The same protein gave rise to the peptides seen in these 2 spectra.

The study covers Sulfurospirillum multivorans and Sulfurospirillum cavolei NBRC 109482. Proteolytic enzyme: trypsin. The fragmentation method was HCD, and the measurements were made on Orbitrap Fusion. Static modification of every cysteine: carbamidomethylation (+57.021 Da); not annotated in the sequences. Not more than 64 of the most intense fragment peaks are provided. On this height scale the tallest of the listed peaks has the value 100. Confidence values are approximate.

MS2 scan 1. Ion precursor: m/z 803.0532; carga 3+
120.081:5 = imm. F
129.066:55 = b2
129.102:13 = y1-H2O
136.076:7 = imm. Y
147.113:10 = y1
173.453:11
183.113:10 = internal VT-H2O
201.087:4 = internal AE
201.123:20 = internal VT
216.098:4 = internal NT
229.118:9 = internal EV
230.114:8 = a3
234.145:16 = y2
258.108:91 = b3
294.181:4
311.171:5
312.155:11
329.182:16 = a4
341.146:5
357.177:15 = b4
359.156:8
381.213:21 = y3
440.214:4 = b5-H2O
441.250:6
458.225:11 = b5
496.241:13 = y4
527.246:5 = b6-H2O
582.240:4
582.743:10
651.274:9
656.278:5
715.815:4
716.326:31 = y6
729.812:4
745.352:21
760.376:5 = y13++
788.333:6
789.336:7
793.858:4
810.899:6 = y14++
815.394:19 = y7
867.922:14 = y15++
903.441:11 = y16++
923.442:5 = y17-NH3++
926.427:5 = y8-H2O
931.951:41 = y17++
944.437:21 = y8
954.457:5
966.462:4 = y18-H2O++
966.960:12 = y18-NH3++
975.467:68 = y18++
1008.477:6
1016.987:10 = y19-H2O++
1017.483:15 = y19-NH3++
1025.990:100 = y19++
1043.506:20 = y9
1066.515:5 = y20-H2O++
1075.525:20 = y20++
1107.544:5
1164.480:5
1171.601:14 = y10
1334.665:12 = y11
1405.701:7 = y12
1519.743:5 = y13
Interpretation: GAEVTSGANTNAYKVEVGYDFSK [secure, 99%]

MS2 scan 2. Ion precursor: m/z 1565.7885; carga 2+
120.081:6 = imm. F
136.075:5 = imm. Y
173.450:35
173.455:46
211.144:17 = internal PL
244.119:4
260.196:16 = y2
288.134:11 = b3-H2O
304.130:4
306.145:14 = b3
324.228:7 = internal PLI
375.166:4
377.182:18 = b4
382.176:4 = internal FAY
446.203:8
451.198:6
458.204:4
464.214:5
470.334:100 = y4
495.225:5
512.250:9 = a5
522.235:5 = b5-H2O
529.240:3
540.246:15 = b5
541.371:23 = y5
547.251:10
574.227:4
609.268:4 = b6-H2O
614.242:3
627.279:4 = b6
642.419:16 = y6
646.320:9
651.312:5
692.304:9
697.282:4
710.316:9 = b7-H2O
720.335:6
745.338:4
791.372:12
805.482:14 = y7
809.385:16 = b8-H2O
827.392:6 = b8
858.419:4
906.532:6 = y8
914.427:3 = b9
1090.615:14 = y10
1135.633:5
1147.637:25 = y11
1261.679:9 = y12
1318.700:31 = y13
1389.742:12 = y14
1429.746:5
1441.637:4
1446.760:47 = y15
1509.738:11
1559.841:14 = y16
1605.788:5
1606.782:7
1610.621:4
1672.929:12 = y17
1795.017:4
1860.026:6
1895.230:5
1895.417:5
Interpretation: ASFAYSTVSDDQSVLLGAGNGPSTYTAPLIK [secure, 99%]

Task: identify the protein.
Outer membrane porin (SMUL_0926, A0AA86AMI0, Sulfurospirillum multivorans).

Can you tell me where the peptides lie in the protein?
ASFAYSTVSDDQSVLLGAGNGPSTYTAPLIK (310-340), GAEVTSGANTNAYKVEVGYDFSK (341-363).

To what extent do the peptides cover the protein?
54 of the 448 residues, or 12%.